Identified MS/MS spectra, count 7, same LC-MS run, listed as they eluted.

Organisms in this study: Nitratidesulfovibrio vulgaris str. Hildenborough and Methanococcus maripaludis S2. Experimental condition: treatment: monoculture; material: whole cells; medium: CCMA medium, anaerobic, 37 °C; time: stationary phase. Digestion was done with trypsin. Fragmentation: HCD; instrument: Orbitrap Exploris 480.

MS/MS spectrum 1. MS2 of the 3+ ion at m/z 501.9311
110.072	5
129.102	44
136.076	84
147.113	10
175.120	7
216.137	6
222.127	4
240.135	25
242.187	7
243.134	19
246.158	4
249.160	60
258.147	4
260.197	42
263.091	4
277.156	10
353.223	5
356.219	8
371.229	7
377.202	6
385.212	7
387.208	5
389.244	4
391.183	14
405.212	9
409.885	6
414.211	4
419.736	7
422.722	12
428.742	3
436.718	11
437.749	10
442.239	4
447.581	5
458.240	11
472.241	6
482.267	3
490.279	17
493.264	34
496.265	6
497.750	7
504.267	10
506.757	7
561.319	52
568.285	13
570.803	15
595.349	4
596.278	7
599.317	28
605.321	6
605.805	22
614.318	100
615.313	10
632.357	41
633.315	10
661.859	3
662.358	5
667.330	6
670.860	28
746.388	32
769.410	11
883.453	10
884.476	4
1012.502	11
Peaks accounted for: 175.120 = y1, 246.158 = y2, 377.202 = y3, 490.279 = y4, 561.319 = y5, 632.357 = y6, 769.410 = y7, 385.212 = y7^2+, 883.453 = y8, 442.239 = y8^2+, 1012.502 = y9, 506.757 = y9^2+, 570.803 = y10^2+, 614.318 = y11^2+, 409.885 = y11^3+, 670.860 = y12^2+, 277.156 = b2, 436.718 = b7^2+, 472.241 = b8^2+, 497.750 = y9-H2O^2+, 605.321 = y11-H2O^2+, 605.805 = y11-NH3^2+, 661.859 = y12-H2O^2+, 662.358 = y12-NH3^2+, 249.160 = a2, 216.137 = internal-SK, 240.135 = internal-KE-H2O, 258.147 = internal-KE, 387.208 = internal-AALM, 110.072 = Imm-H, 136.076 = Imm-Y
Suggested sequence: YLSKENHAALMAR
Conf.: very high
Monoisotopic mass: 1502.7664 Da; Intensity explained: 60%; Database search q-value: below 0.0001; Taxon: Methanococcus maripaludis

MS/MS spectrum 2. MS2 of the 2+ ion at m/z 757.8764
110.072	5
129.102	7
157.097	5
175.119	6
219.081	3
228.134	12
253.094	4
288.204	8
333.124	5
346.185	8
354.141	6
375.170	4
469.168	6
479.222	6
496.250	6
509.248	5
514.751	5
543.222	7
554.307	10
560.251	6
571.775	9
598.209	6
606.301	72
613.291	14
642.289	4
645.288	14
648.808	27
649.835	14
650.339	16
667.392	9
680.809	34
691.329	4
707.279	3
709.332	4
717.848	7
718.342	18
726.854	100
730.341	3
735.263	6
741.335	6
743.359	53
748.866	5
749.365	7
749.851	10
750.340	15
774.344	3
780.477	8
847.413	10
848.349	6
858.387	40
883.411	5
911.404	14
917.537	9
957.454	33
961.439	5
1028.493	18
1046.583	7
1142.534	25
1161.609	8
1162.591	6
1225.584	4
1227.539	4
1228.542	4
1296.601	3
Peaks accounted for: 175.119 = y1, 288.204 = y2, 554.307 = y4, 667.392 = y5, 780.477 = y6, 917.537 = y7, 1046.583 = y8, 1161.609 = y9, 649.835 = y10^2+, 354.141 = b3, 469.168 = b4, 598.209 = b5, 735.263 = b6, 848.349 = b7, 961.439 = b8, 1227.539 = b10, 707.279 = a6, 748.866 = p-H2O^2+, 749.365 = p-NH3^2+, 110.072 = Imm-H, 650.339 = y10^2+ M+1
Suggested sequence: SEHDEHLIHEIR
Conf.: very high
Monoisotopic mass: 1513.7274 Da; Intensity explained: 19%; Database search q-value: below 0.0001; Taxon: Methanococcus maripaludis
Likely co-fragmented peptide: GVAM[Oxidation]NAVDHPYGGGR (2+, m/z 758.85): 157.097 = b2, 228.134 = b3, 346.185 = y4, 375.170 = b4, 509.248 = y5, 560.251 = b6, 606.301 = y6, 743.359 = y7, 774.344 = b8, 858.387 = y8, 911.404 = b9, 957.454 = y9, 1028.493 = y10, 1142.534 = y11, 1228.542 = b12

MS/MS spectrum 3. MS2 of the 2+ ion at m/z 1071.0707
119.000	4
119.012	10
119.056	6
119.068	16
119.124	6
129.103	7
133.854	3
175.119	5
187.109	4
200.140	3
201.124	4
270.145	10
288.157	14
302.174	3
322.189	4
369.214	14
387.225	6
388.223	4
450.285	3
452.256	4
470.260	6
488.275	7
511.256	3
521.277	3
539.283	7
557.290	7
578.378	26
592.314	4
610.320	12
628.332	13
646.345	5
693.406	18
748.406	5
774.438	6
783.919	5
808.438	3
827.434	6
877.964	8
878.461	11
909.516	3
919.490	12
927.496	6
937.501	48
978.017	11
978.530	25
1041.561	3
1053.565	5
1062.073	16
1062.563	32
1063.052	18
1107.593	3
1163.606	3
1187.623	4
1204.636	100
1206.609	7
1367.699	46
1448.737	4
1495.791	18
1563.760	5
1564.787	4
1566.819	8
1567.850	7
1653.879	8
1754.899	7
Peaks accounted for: 175.119 = y1, 322.189 = y2, 450.285 = y3, 578.378 = y4, 693.406 = y5, 808.438 = y6, 978.530 = y8, 1107.593 = y9, 1204.636 = y10, 1367.699 = y11, 1495.791 = y12, 748.406 = y12^2+, 1566.819 = y13, 783.919 = y13^2+, 1653.879 = y14, 827.434 = y14^2+, 1754.899 = y15, 877.964 = y15^2+, 927.496 = y16^2+, 978.017 = y17^2+, 187.109 = b2, 288.157 = b3, 387.225 = b4, 488.275 = b5, 646.345 = b7, 774.438 = b8, 937.501 = b9, 1163.606 = b11, 1448.737 = b14, 1563.760 = b15, 1187.623 = y10-NH3, 270.145 = b3-H2O, 369.214 = b4-H2O, 470.260 = b5-H2O, 557.290 = b6-H2O, 628.332 = b7-H2O, 919.490 = b9-H2O, 1062.073 = p-H2O^2+, 1062.563 = p-NH3^2+, 200.140 = internal-AK, 201.124 = internal-VT, 302.174 = internal-TVT, 388.223 = internal-TSAK, 878.461 = y15^2+ M+1
Suggested sequence: SVTVTSAKYPEGIDDKKFR
Conf.: very high
Monoisotopic mass: 2140.1164 Da; Intensity explained: 81%; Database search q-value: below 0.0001; Taxon: Methanococcus maripaludis

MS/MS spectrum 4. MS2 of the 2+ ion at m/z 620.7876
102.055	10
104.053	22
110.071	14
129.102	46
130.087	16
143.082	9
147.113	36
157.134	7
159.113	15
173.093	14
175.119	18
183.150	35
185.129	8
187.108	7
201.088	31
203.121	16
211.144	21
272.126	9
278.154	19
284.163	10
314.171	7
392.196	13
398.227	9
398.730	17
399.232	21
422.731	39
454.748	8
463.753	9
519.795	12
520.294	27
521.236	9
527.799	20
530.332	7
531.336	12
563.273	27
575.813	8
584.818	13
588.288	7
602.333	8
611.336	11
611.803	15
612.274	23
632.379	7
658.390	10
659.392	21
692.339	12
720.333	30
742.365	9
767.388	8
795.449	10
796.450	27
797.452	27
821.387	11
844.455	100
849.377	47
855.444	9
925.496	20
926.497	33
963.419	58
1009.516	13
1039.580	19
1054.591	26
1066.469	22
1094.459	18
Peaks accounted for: 147.113 = y1, 278.154 = y2, 392.196 = y3, 521.236 = y4, 563.273 = y9^2+, 720.333 = b6, 849.377 = b7, 963.419 = b8, 1094.459 = b9, 129.102 = y1-H2O, 130.087 = y1-NH3, 692.339 = a6, 1066.469 = a9, 612.274 = p-NH3^2+, 102.055 = Imm-E, 104.053 = Imm-M
Suggested sequence: DRDSFVENMK
Conf.: very high
Monoisotopic mass: 1239.5554 Da; Intensity explained: 33%; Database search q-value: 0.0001; Taxon: Methanococcus maripaludis
Likely co-fragmented peptide: AEIEHQLLER (2+, m/z 619.33): 175.119 = y1, 201.088 = b2, 314.171 = b3, 530.332 = y4, 658.390 = y5, 795.449 = y6

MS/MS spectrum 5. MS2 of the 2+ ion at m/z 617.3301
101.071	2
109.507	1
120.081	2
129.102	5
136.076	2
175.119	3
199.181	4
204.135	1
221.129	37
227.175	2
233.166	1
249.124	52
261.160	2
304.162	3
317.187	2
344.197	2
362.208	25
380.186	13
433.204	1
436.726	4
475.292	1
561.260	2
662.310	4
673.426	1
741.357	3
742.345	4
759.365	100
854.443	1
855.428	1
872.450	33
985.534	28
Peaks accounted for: 175.119 = y1, 304.162 = y2, 433.204 = y3, 561.260 = y4, 662.310 = y5, 759.365 = y6, 380.186 = y6^2+, 872.450 = y7, 436.726 = y7^2+, 985.534 = y8, 249.124 = b2, 362.208 = b3, 475.292 = b4, 741.357 = y6-H2O, 742.345 = y6-NH3, 854.443 = y7-H2O, 855.428 = y7-NH3, 344.197 = b3-H2O, 221.129 = a2, 199.181 = internal-IL-CO, 227.175 = internal-IL, 233.166 = internal-FI-CO, 261.160 = internal-FI, 101.071 = Imm-Q, 120.081 = Imm-F
Suggested sequence: TFILPTQEER
Conf.: very high
Monoisotopic mass: 1232.6401 Da; Intensity explained: 96%; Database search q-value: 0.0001; Taxon: Methanococcus maripaludis

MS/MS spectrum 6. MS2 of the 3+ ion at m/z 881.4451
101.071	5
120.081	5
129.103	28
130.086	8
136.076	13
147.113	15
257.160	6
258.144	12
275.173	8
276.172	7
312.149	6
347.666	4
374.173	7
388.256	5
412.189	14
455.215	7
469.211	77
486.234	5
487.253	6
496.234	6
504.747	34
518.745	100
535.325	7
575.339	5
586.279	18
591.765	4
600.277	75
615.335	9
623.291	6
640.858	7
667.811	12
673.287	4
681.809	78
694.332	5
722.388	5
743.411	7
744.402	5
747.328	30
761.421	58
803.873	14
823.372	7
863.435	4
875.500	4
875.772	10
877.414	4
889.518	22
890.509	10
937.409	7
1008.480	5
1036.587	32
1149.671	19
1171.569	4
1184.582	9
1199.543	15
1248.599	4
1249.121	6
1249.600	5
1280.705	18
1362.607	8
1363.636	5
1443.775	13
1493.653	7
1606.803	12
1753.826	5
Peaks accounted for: 147.113 = y1, 275.173 = y2, 388.256 = y3, 535.325 = y4, 761.421 = y6, 889.518 = y7, 1036.587 = y8, 1149.671 = y9, 575.339 = y9^2+, 1280.705 = y10, 640.858 = y10^2+, 1443.775 = y11, 722.388 = y11^2+, 486.234 = b4, 623.291 = b5, 312.149 = b5^2+, 694.332 = b6, 347.666 = b6^2+, 823.372 = b7, 412.189 = b7^2+, 937.409 = b8, 469.211 = b8^2+, 518.745 = b9^2+, 1199.543 = b10, 600.277 = b10^2+, 1362.607 = b11, 681.809 = b11^2+, 1493.653 = b12, 747.328 = b12^2+, 803.873 = b13^2+, 877.414 = b14^2+, 1184.582 = b19^2+, 1248.599 = b20^2+, 129.103 = y1-H2O, 130.086 = y1-NH3, 257.160 = y2-H2O, 258.144 = y2-NH3, 743.411 = y6-H2O, 744.402 = y6-NH3, 591.765 = b10-NH3^2+, 673.287 = b11-NH3^2+, 875.772 = p-NH3^3+, 276.172 = internal-FK, 374.173 = internal-PEF, 487.253 = internal-PEFL, 101.071 = Imm-Q, 120.081 = Imm-F, 136.076 = Imm-Y
Suggested sequence: RAEEHAENVYYMLFKPEFLQK
Conf.: very high
Monoisotopic mass: 2641.2999 Da; Intensity explained: 85%; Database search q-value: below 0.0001; Taxon: Methanococcus maripaludis

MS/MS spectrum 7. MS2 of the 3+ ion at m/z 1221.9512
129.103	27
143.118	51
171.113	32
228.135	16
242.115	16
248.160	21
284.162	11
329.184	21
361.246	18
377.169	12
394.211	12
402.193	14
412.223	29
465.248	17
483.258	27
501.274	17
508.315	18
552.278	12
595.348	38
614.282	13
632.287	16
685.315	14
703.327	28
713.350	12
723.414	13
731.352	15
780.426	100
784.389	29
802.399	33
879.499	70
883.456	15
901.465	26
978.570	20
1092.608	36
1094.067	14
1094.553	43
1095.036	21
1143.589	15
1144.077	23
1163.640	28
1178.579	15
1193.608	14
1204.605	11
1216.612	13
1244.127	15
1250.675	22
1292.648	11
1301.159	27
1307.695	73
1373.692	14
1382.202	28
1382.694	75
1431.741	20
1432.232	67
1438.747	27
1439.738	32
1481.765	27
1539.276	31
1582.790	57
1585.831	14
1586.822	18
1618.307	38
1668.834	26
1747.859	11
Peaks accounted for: 248.160 = y2, 361.246 = y3, 508.315 = y4, 595.348 = y5, 723.414 = y6, 780.426 = y7, 879.499 = y8, 978.570 = y9, 1092.608 = y10, 1163.640 = y11, 1250.675 = y12, 1307.695 = y13, 1438.747 = y14, 1585.831 = y15, 1143.589 = y21^2+, 1382.202 = y25^2+, 1431.741 = y26^2+, 171.113 = b2, 228.135 = b3, 329.184 = b4, 501.274 = b6, 703.327 = b8, 802.399 = b9, 901.465 = b10, 1178.579 = b12, 129.103 = y1-H2O, 1373.692 = y25-NH3^2+, 412.223 = b5-H2O, 483.258 = b6-H2O, 685.315 = b8-H2O, 784.389 = b9-H2O, 883.456 = b10-H2O, 143.118 = a2, 1382.694 = y25^2+ M+1, 1432.232 = y26^2+ M+1, 1439.738 = y14 M+1, 1586.822 = y15 M+1
Suggested sequence: AVGTTASDVVYNTVVKENTEFMGSANVVGQSFLTK
Conf.: very high
Monoisotopic mass: 3662.8138 Da; Intensity explained: 68%; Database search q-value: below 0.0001; Taxon: Methanococcus maripaludis